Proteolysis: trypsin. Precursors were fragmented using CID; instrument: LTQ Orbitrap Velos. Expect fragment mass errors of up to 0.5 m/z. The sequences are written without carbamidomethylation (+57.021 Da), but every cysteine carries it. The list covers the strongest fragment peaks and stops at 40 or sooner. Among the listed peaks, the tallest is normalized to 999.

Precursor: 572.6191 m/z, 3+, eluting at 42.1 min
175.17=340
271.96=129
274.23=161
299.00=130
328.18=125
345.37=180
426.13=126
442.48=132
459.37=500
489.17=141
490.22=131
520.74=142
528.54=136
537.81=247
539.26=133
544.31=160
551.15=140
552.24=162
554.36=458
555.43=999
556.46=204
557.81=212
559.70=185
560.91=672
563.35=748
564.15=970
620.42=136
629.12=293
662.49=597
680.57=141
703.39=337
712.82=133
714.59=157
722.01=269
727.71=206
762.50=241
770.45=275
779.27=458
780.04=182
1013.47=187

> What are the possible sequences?
GTYAPTSATYMLNAVR (confidence 0.99)

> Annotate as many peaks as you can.
563.35 = y(10)++, 662.49 = y(12)++, 459.37 = y(4), 554.36 = y(5)-H2O, 779.27 = y(14)++, 175.17 = y(1), 703.39 = y(6), 770.45 = y(14)-H2O++, 722.01 = b(14)++, 762.50 = b(15)-H2O++, 1013.47 = b(10), 345.37 = y(3), 274.23 = y(2), 620.42 = b(12)-H2O++, 712.82 = b(14)-H2O++, 426.13 = b(9)++, 328.18 = y(3)-NH3

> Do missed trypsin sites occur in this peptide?
None.

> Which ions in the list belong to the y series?
y1, y2, y3, y4, y6, y10, y12 and y14.

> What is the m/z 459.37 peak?
Ion y(4) is the peak at m/z 459.37: the last 4 residues (NAVR), charge 1+.

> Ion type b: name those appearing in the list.
b9, b10 and b14.